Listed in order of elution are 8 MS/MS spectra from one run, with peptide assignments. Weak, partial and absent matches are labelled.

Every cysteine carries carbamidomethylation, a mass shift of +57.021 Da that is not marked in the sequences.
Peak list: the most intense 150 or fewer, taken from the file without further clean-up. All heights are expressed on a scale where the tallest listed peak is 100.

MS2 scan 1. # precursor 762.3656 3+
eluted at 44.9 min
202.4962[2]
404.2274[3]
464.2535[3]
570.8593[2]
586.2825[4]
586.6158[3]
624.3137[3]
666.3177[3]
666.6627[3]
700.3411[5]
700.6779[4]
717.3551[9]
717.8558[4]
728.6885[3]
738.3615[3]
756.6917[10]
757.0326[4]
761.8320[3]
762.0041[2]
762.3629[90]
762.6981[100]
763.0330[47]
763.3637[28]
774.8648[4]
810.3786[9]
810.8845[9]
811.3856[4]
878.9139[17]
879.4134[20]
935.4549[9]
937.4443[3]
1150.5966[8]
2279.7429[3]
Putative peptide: GETGALHAN(+0.98)TSGSPSVREEQRT, 0.85
Theoretical neutral mass: 2284.0680 Da
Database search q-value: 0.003
From protein: Ubiquinone biosynthesis O-methyltransferase, mitochondrial (Coq3, Q8BMS4)
Position in protein: 349-370
Organism: Mus musculus
Observed mass: 2284.075 Da
Order not fixed by the main ion series: G1-E2, G4-A5, T10-E19, Q20-T22
Annotated peaks:
| m/z | ion |
|---|---|
| 404.23 | y3 |
| 586.28 | y10-NH3^2 |
| 666.32 | b7 |
| 666.66 | y19^3 |
| 700.34 | y20^3 |
| 700.68 | y20^3+i |
| 717.36 | y13^2 |
| 717.86 | y13^2+i |
| 756.69 | parent-NH3^3 |
| 757.03 | parent-NH3^3+i |
| 762.36 | parent^3 |
| 762.70 | parent^3+i |
| 763.03 | parent^3+2i |
| 763.36 | parent^3+3i |
| 774.86 | y14^2 |
| 810.38 | y15^2 |
| 810.88 | y15^2+i |
| 811.39 | y15^2+2i |
| 878.91 | y16^2 |
| 879.41 | y16^2+i |
| 935.45 | y17^2 |

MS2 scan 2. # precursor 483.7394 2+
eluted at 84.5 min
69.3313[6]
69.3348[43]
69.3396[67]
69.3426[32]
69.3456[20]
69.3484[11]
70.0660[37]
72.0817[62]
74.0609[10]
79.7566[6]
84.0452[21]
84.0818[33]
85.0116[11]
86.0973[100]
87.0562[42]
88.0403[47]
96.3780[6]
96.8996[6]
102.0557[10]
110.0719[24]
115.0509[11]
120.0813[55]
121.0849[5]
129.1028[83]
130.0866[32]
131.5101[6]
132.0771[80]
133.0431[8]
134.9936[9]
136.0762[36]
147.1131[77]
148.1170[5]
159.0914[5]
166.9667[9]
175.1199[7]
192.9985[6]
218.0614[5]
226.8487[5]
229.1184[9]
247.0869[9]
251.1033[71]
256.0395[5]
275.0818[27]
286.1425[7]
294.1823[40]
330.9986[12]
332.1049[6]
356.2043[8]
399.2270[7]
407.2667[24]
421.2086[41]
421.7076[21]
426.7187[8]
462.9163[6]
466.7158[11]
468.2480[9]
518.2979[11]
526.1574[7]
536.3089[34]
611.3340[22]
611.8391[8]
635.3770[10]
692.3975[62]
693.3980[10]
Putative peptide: NCGVELFK, 0.99
Theoretical neutral mass: 965.4641 Da
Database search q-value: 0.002
From protein: Carbamoyl-phosphate synthase [ammonia], mitochondrial (Cps1, Q8C196)
Position in protein: 515-522
Organism: Mus musculus
Observed mass: 965.464 Da
Order not fixed by the main ion series: none
Annotated peaks:
| m/z | ion |
|---|---|
| 72.08 | imm V |
| 84.05 | imm E-H2O |
| 84.08 | imm K-NH3 |
| 86.10 | imm L/I |
| 87.06 | a1 |
| 102.06 | imm E |
| 120.08 | imm F |
| 121.08 | imm F+i |
| 129.10 | y1-H2O |
| 130.09 | y1-NH3 |
| 133.04 | imm C(cam) |
| 147.11 | y1 |
| 148.12 | y1+i |
| 218.06 | int. CG |
| 229.12 | int. VE |
| 247.09 | a2 |
| 275.08 | b2 |
| 286.14 | int. GVE |
| 294.18 | y2 |
| 332.10 | b3 |
| 399.23 | int. GVEL |
| 407.27 | y3 |
| 426.72 | y7^2 |
| 518.30 | y4-H2O |
| 536.31 | y4 |
| 635.38 | y5 |
| 692.40 | y6 |
| 693.40 | y6+i |

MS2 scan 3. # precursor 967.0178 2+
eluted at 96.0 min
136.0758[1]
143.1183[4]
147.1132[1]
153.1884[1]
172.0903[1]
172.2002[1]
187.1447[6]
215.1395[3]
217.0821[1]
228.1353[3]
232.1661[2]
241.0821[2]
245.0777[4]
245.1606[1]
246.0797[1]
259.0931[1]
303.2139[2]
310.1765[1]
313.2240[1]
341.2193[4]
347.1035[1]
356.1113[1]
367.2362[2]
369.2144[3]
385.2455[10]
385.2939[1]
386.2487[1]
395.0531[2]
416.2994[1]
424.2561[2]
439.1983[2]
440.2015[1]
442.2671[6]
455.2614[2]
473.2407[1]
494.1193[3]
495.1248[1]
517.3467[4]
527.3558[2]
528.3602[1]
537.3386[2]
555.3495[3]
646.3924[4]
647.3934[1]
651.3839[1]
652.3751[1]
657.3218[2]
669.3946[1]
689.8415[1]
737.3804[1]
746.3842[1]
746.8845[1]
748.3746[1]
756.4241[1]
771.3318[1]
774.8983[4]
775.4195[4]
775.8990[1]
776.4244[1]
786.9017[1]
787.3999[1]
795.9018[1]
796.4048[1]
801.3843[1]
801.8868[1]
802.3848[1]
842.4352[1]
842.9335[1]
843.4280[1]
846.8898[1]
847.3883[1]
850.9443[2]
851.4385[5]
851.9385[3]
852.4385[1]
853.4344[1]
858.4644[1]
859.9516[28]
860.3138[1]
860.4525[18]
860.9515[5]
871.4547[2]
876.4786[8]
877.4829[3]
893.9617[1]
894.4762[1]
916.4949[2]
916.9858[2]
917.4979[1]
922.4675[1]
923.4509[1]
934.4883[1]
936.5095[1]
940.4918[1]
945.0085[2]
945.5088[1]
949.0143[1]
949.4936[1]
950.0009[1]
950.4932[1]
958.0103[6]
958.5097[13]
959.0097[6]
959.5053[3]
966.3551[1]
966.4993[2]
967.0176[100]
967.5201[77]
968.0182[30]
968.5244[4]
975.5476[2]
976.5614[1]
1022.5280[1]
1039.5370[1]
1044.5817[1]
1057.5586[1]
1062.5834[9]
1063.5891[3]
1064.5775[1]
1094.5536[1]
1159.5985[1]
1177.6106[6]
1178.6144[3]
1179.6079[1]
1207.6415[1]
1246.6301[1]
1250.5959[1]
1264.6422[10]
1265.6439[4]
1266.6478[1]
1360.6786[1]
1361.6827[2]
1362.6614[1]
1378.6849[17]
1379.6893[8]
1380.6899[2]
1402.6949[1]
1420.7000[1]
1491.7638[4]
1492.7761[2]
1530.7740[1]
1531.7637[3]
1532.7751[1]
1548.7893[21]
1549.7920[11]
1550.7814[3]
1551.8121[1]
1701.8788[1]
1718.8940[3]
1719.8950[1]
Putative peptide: TLK(+42.01)GLNSDSVTEETLRK, 0.90
Theoretical neutral mass: 1932.0164 Da
From protein: Carbamoyl-phosphate synthase [ammonia], mitochondrial (Cps1, Q8C196)
Position in protein: 890-906
Organism: Mus musculus
Observed mass: 1932.021 Da
Order not fixed by the main ion series: T11-E12
Annotated peaks:
| m/z | ion |
|---|---|
| 143.12 | imm K(ac) |
| 147.11 | y1 |
| 187.14 | a2 |
| 215.14 | b2 |
| 228.14 | int. K(+42.01)G |
| 241.08 | int. EE-H2O |
| 259.09 | int. EE |
| 303.21 | y2 |
| 341.22 | int. LK(+42.01)G |
| 367.24 | b3-H2O |
| 385.25 | b3 |
| 386.25 | b3+i |
| 416.30 | y3 |
| 424.26 | b4-H2O |
| 442.27 | b4 |
| 455.26 | int. K(+42.01)GLN |
| 517.35 | y4 |
| 527.36 | a5 |
| 528.36 | a5+i |
| 537.34 | b5-H2O |
| 555.35 | b5 |
| 646.39 | y5 |
| 647.39 | y5+i |
| 651.38 | b6-H2O |
| 669.39 | b6 |
| 689.84 | y12^2 |
| 737.38 | y13-H2O^2 |
| 746.38 | y13^2 |
| 746.88 | y13^2+i |
| 756.42 | b7 |
| 774.90 | y14^2 |
| 850.94 | y15-H2O^2 |
| 851.44 | y15-NH3^2 |
| 851.94 | y15-NH3^2+i |
| 852.44 | y15-NH3^2+2i |
| 858.46 | y7-H2O |
| 859.95 | y15^2 |
| 860.45 | y15^2+i |
| 860.95 | y15^2+2i |
| 871.45 | b8 |
| 876.48 | y7 |
| 877.48 | y7+i |
| 893.96 | b16^2 |
| 916.49 | y16^2 |
| 958.01 | parent-H2O^2 |
| 958.51 | parent-NH3^2 |
| 959.01 | parent-NH3^2+i |
| 959.51 | parent-NH3^2+2i |
| 967.02 | parent^2 |
| 967.52 | parent^2+i |
| 968.02 | parent^2+2i |
| 968.52 | parent^2+3i |
| 975.55 | y8 |
| 1039.54 | b10-H2O |
| 1057.56 | b10 |
| 1062.58 | y9 |
| 1063.59 | y9+i |
| 1159.60 | y10-H2O |
| 1177.61 | y10 |
| 1178.61 | y10+i |
| 1179.61 | y10+2i |
| 1246.63 | y11-H2O |
| 1264.64 | y11 |
| 1265.64 | y11+i |
| 1266.65 | y11+2i |
| 1360.68 | y12-H2O |
| 1378.68 | y12 |
| 1379.69 | y12+i |
| 1380.69 | y12+2i |
| 1491.76 | y13 |
| 1492.78 | y13+i |
| 1530.77 | y14-H2O |
| 1531.76 | y14-NH3 |
| 1532.78 | y14-NH3+i |
| 1548.79 | y14 |
| 1549.79 | y14+i |
| 1701.88 | y15-NH3 |
| 1718.89 | y15 |
| 1719.90 | y15+i |

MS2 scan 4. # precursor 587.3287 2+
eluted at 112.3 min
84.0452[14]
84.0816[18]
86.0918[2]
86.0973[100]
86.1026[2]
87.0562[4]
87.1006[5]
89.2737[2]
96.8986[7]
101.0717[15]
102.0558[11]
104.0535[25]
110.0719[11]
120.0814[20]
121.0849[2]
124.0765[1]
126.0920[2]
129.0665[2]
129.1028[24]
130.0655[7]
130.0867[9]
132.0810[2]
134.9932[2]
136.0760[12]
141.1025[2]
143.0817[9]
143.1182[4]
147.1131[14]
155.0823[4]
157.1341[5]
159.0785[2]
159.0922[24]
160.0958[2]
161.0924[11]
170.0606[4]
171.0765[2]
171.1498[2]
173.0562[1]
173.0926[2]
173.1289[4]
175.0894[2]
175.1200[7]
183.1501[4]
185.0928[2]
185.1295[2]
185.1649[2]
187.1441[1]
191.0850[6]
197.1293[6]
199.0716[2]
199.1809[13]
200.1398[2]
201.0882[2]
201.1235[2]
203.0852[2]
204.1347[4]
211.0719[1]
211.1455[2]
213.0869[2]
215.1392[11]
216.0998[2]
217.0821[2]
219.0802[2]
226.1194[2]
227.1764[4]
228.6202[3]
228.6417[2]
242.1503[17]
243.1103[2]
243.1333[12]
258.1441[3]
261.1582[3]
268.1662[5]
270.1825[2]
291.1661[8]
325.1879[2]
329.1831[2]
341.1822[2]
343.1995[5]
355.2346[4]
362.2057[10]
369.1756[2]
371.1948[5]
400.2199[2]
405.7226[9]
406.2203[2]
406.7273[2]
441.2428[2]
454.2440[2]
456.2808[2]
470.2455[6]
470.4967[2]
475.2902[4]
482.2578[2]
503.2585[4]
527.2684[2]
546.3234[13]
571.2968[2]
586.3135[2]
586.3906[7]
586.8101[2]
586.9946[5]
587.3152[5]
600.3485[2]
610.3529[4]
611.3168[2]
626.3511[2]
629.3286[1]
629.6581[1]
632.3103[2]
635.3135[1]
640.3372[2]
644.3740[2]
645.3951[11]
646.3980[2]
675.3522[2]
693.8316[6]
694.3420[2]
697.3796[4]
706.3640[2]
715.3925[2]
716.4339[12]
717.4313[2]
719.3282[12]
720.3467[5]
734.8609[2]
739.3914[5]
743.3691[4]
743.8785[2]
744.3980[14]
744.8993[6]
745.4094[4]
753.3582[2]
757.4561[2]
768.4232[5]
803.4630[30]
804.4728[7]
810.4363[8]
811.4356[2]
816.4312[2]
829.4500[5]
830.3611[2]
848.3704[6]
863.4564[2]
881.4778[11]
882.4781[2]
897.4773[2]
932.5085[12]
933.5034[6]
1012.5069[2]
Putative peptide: GALESAVAIASGK, 0.99
Theoretical neutral mass: 1172.6401 Da
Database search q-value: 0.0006
From protein: Pro-cathepsin H (Ctsh, P49935)
Position in protein: 146-158
Organism: Mus musculus
Observed mass: 1172.643 Da
Order not fixed by the main ion series: G1-A2
Annotated peaks:
| m/z | ion |
|---|---|
| 84.05 | imm E-H2O |
| 84.08 | imm K-NH3 |
| 86.10 | imm L/I |
| 87.10 | imm L/I+i |
| 101.07 | a2 |
| 102.06 | imm E |
| 129.07 | b2 |
| 129.10 | y1-H2O |
| 130.09 | y1-NH3 |
| 147.11 | y1 |
| 204.13 | y2 |
| 216.10 | int. ASG |
| 242.15 | b3 |
| 258.14 | int. SAV |
| 291.17 | y3 |
| 329.18 | int. SAVA |
| 343.20 | a4 |
| 355.23 | int. AVAI |
| 362.21 | y4 |
| 371.19 | b4 |
| 475.29 | y5 |
| 546.32 | y6 |
| 645.40 | y7 |
| 646.40 | y7+i |
| 716.43 | y8 |
| 717.43 | y8+i |
| 803.46 | y9 |
| 804.47 | y9+i |
| 932.51 | y10 |

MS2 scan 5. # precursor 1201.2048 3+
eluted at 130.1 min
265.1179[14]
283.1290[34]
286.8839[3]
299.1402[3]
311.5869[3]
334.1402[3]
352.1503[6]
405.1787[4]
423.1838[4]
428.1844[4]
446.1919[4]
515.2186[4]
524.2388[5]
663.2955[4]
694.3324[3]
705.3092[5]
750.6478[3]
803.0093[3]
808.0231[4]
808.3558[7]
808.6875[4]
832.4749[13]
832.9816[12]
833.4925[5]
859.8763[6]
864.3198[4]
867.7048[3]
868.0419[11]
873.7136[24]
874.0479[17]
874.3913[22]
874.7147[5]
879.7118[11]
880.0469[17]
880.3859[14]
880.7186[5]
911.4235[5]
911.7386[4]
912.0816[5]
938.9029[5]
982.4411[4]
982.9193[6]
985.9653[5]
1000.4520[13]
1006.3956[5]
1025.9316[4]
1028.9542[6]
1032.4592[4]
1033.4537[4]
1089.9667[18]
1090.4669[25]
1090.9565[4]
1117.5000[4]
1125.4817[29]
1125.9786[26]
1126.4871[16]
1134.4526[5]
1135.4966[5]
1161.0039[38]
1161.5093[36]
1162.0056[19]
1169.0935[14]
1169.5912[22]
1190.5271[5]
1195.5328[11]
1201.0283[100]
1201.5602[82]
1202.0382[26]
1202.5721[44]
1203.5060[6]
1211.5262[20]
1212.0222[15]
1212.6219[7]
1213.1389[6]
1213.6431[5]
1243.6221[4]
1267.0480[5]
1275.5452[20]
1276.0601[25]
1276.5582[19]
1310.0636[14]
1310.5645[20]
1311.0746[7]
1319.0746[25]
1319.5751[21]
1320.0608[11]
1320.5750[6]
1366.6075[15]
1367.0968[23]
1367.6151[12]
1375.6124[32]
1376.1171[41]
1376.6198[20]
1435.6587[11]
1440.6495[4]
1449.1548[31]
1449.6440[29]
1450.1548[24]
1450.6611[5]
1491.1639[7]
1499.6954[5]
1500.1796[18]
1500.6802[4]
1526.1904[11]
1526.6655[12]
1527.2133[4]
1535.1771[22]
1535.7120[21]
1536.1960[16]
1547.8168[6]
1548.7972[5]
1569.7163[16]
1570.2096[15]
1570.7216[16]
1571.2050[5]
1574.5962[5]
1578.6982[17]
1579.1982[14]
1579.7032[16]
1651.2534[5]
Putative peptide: unknown
Observed mass: 3600.593 Da

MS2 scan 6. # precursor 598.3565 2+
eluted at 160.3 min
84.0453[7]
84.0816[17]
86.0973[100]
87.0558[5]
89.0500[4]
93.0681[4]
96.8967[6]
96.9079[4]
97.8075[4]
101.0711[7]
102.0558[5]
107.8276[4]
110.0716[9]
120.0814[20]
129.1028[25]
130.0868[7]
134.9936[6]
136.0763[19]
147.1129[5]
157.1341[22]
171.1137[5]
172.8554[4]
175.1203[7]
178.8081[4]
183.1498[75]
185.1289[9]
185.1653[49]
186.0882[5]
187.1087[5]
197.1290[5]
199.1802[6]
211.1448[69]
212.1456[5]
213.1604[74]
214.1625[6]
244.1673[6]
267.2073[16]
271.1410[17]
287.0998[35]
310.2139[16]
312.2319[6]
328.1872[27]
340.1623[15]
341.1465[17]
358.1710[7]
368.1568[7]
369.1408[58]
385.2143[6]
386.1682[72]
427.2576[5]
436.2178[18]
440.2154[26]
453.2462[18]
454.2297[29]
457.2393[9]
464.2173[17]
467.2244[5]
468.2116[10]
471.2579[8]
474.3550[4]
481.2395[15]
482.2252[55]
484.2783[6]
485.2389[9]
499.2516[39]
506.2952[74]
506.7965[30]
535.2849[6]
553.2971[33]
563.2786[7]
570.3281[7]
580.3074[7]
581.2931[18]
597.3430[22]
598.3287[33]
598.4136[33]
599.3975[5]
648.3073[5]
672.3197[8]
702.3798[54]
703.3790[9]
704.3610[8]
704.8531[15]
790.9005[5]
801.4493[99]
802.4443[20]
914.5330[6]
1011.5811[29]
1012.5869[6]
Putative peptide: AIPIVGQ(+0.98)VLER, 0.95
Theoretical neutral mass: 1194.6972 Da
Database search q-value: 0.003
From protein: Microsomal triglyceride transfer protein large subunit (Mttp, O08601)
Position in protein: 286-296
Organism: Mus musculus
Observed mass: 1194.698 Da
Order not fixed by the main ion series: A1-I2, G6-E10
Annotated peaks:
| m/z | ion |
|---|---|
| 84.05 | imm E-H2O |
| 86.10 | imm L/I |
| 102.06 | imm E |
| 157.13 | a2 |
| 175.12 | y1 |
| 185.13 | b2 |
| 310.21 | int. PIV |
| 506.30 | y9^2 |
| 506.80 | y9^2+i |
| 702.38 | y6 |
| 703.38 | y6+i |
| 801.45 | y7 |
| 914.53 | y8 |
| 1011.58 | y9 |
| 1012.59 | y9+i |

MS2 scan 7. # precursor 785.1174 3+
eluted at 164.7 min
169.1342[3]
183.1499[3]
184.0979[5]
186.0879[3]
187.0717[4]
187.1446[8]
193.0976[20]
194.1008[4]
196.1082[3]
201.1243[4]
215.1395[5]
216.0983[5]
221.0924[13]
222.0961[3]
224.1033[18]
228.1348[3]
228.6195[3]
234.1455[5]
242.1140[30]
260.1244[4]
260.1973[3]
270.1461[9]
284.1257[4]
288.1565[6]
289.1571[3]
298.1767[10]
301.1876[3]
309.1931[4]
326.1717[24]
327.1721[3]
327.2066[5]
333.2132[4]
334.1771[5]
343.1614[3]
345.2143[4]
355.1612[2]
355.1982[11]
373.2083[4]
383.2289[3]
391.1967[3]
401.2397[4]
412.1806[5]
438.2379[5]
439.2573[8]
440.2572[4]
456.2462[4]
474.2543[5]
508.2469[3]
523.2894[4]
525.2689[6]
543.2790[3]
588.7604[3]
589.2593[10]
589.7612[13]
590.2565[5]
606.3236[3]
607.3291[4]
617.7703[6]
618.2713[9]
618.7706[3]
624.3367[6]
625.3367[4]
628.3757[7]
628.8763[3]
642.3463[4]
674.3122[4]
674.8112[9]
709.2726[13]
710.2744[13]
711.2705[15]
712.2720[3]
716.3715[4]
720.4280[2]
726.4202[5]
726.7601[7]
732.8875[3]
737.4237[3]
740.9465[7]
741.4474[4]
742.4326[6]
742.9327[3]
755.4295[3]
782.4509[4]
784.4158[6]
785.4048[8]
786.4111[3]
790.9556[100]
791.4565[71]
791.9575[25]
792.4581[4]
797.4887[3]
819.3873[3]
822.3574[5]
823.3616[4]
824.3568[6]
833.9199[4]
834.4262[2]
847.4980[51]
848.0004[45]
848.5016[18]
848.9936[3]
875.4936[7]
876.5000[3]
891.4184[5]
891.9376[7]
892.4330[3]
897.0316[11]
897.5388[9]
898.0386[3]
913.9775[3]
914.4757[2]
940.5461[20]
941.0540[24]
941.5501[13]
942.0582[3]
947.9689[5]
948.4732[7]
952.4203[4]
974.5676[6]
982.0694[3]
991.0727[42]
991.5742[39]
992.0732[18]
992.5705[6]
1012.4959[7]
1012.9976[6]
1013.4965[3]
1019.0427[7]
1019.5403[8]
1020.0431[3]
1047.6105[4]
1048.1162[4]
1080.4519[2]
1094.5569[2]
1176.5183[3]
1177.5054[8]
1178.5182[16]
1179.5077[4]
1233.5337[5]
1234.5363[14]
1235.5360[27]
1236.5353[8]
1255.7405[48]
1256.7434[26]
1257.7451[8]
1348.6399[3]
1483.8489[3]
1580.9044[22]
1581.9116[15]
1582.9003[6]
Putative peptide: GTTITSVLPK(+100.02)PALVASRVEVSK, 0.90
Theoretical neutral mass: 2352.3264 Da
From protein: Carbamoyl-phosphate synthase [ammonia], mitochondrial (Cps1, Q8C196)
Position in protein: 403-424
Organism: Mus musculus
Observed mass: 2352.330 Da
Order not fixed by the main ion series: G1-T3, P11-L13, A15-E19, S21-K22
Annotated peaks:
| m/z | ion |
|---|---|
| 187.14 | int. TI-CO |
| 215.14 | int. TI |
| 234.15 | y2 |
| 242.11 | b3-H2O |
| 260.12 | b3 |
| 270.15 | int. TSV-H2O |
| 288.16 | int. TSV |
| 289.16 | int. TSV+i |
| 298.18 | int. PK(+100.02)-CO |
| 326.17 | int. PK(+100.02) |
| 327.17 | int. PK(+100.02)+i |
| 333.21 | y3 |
| 345.21 | a4 |
| 355.20 | b4-H2O |
| 373.21 | b4 |
| 401.24 | int. ITSV |
| 439.26 | int. LPK(+100.02) |
| 440.26 | int. LPK(+100.02)+i |
| 456.25 | b5-H2O |
| 474.25 | b5 |
| 543.28 | b6-H2O |
| 628.38 | y12^2 |
| 628.88 | y12^2+i |
| 642.35 | b7-H2O |
| 742.43 | y13^2 |
| 742.93 | y13^2+i |
| 755.43 | b8-H2O |
| 790.96 | y14^2 |
| 791.46 | y14^2+i |
| 791.96 | y14^2+2i |
| 792.46 | y14^2+3i |
| 847.50 | y15^2 |
| 848.00 | y15^2+i |
| 848.50 | y15^2+2i |
| 875.49 | y8 |
| 876.50 | y8+i |
| 897.03 | y16^2 |
| 897.54 | y16^2+i |
| 898.04 | y16^2+2i |
| 940.55 | y17^2 |
| 941.05 | y17^2+i |
| 941.55 | y17^2+2i |
| 942.06 | y17^2+3i |
| 974.57 | y9 |
| 982.07 | y18-H2O^2 |
| 991.07 | y18^2 |
| 991.57 | y18^2+i |
| 992.07 | y18^2+2i |
| 992.57 | y18^2+3i |
| 1047.61 | y19^2 |
| 1048.12 | y19^2+i |
| 1255.74 | y12 |
| 1256.74 | y12+i |
| 1257.75 | y12+2i |
| 1483.85 | y13 |
| 1580.90 | y14 |
| 1581.91 | y14+i |

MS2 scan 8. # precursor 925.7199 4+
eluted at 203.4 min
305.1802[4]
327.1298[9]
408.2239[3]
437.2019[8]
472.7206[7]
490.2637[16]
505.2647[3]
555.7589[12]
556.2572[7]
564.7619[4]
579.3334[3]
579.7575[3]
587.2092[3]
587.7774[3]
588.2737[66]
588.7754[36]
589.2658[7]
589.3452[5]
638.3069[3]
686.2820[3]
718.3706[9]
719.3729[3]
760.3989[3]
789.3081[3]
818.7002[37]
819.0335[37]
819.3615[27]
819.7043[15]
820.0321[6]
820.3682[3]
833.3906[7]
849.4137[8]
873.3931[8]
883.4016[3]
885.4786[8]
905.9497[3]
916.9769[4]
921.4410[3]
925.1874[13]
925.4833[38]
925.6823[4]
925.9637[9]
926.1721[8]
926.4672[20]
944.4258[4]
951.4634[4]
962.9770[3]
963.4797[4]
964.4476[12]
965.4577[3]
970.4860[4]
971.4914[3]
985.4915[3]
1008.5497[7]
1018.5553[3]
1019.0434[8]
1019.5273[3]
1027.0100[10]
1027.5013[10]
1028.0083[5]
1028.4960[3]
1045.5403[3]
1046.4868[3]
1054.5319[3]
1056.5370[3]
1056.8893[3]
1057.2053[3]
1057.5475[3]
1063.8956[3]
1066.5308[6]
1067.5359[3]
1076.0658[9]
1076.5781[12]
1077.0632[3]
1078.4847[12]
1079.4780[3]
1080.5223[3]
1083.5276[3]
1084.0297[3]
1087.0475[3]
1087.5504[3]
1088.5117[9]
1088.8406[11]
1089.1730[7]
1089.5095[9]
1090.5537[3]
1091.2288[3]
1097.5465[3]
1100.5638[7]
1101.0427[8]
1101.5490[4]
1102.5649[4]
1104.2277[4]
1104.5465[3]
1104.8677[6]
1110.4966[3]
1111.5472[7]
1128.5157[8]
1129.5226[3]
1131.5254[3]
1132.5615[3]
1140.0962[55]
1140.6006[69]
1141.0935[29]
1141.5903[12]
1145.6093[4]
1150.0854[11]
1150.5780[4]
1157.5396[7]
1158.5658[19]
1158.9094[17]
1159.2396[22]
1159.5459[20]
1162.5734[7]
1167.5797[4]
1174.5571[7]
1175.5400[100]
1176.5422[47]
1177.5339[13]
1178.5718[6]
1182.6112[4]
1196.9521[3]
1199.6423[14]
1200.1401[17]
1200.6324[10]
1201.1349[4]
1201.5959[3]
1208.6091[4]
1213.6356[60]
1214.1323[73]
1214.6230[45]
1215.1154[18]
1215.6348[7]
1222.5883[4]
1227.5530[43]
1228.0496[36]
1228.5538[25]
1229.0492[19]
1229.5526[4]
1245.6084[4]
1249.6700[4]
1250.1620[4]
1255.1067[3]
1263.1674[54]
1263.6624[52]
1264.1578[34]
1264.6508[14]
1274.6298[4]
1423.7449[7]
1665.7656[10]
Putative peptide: LLYDLADQLHAAVGASRAAVDAGFVPNDMQ(+0.98)VGQTGK, 0.85
Theoretical neutral mass: 3698.8363 Da
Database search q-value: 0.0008
From protein: Electron transfer flavoprotein subunit alpha, mitochondrial (Etfa, Q99LC5)
Position in protein: 233-268
Organism: Mus musculus
Observed mass: 3698.850 Da
Order not fixed by the main ion series: L5-L9, A11-V13, G14-V20, A22-G23, Q30-V31, G32-Q33, T34-K36
Annotated peaks:
| m/z | ion |
|---|---|
| 305.18 | y3 |
| 327.13 | int. PND |
| 490.26 | y5 |
| 505.26 | b4 |
| 579.76 | y11-NH3^2 |
| 588.27 | y11^2 |
| 588.78 | y11^2+i |
| 686.28 | int. PNDMQ(+0.98)V |
| 718.37 | y7 |
| 719.37 | y7+i |
| 760.40 | b23^3 |
| 849.41 | y8 |
| 964.45 | y9 |
| 965.46 | y9+i |
| 1018.56 | b20^2 |
| 1045.54 | b9 |
| 1066.53 | y21-NH3^2 |
| 1076.07 | b21^2 |
| 1078.48 | y10 |
| 1104.23 | y33^3 |
| 1132.56 | b33^3 |
| 1140.10 | b23^2 |
| 1140.60 | b23^2+i |
| 1141.09 | b23^2+2i |
| 1141.59 | b23^2+3i |
| 1157.54 | y11-H2O |
| 1158.57 | y34^3 |
| 1158.91 | y34^3+i |
| 1159.24 | y34^3+2i |
| 1175.54 | y11 |
| 1176.54 | y11+i |
| 1182.61 | b10 |
| 1213.64 | b24^2 |
| 1214.13 | b24^2+i |
| 1263.17 | b25^2 |
| 1263.66 | b25^2+i |
| 1264.16 | b25^2+2i |
| 1264.65 | b25^2+3i |
| 1274.63 | y12 |
| 1423.74 | b13 |

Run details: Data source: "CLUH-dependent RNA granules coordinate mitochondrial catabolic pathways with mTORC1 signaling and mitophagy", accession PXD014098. Material from Mus musculus was analysed. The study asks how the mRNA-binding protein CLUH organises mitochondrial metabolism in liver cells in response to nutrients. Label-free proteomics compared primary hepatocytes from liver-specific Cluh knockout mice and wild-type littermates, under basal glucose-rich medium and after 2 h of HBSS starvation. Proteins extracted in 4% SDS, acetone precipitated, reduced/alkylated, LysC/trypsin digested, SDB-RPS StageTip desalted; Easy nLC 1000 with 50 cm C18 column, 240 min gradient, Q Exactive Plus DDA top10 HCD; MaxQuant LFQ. Sample details: material: primary hepatocytes; genotype: liver-specific Cluh knockout. Proteolytic enzyme: trypsin. Fragment ions were generated by HCD.